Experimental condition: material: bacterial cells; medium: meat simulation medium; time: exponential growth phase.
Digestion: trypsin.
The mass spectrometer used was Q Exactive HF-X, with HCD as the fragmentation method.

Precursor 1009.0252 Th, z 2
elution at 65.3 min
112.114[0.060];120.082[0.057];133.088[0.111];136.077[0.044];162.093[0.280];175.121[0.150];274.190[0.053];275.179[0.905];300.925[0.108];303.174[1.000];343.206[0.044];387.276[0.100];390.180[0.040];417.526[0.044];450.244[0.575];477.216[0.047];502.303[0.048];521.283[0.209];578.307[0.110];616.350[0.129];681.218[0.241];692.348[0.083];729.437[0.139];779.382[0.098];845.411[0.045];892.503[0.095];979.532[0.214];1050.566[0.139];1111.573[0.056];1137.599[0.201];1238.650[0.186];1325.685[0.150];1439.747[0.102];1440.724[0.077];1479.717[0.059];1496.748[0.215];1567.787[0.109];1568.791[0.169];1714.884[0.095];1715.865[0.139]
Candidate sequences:
1) [Delta:H(2)C(2)]-IYFAGNSTSASYLNDLVR	90%
Calculated monoisotopic mass: 2015.9953 Da
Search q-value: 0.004
Order not fixed by the main ion series: I1-Y2
Assignments:
m/z 303.174: b_2
m/z 275.179: a_2
m/z 450.244: b_3
m/z 1496.748: y_14
m/z 979.532: y_8
m/z 521.283: b_4
m/z 1137.599: y_10
m/z 1238.650: y_11
m/z 1568.791: y_15 isotope
m/z 1325.685: y_12
m/z 175.121: y_1
m/z 1050.566: y_9
m/z 729.437: y_6
m/z 616.350: y_5
m/z 578.307: b_5
m/z 1567.787: y_15
m/z 387.276: y_3
m/z 779.382: b_7
m/z 892.503: y_7
m/z 692.348: b_6
m/z 112.114: a_1
m/z 1479.717: y_14-NH3
m/z 120.082: imm. F
m/z 274.190: y_2
m/z 502.303: y_4
m/z 136.077: imm. Y
m/z 390.180: internal FAGN